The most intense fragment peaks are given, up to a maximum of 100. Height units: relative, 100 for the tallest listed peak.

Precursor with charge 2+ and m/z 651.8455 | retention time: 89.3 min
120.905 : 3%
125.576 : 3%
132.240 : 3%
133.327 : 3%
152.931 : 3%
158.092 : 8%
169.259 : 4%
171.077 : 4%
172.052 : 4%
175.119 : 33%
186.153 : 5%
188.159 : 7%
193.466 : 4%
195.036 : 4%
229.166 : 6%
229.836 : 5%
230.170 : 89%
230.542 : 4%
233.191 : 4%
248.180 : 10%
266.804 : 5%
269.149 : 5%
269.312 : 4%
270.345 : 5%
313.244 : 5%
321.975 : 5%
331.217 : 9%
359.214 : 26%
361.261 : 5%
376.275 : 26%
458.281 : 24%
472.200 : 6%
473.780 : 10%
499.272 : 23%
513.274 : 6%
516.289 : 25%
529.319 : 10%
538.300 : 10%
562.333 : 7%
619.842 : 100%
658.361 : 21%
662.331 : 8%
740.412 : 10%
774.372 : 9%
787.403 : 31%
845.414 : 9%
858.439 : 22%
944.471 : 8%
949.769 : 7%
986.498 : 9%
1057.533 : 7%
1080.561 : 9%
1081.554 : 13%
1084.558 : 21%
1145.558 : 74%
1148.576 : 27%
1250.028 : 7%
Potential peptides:
- [+229.1629]-EVAEEAQAAR | 99%
Mods: a TMT 6/10/11-plex tag on the N-terminus | Theoretical neutral mass: 1301.6778 Da | Share of listed intensity explained: 42% | Bonds covered: 9 of 9 | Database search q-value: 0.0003 | Protein match: Periaxin (PRX, Q9BXM0) | Taxon: Homo sapiens | Observed mass: 1301.676 Da
Explained peaks: 158.092: y1-NH3+, 175.119: y1+, 230.170: cleaved tag, 331.217: a1+, 359.214: b1+, 458.281: b2+, 516.289: y5+, 529.319: b3+, 658.361: b4+, 774.372: y7+, 787.403: b5+, 845.414: y8+, 858.439: b6+, 944.471: y9+, 986.498: b7+, 1057.533: b8+

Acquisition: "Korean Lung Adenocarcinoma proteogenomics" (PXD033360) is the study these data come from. The sample under study is from Homo sapiens. Sample details: material: lung tissue; clinical group: never-smoker lung adenocarcinoma without EGFR or ALK alteration; extract: tryptic peptides, high-pH reversed-phase fraction, global proteome; fraction: 21. Digestion enzyme: trypsin. Instrument: Q Exactive (fragmentation by HCD).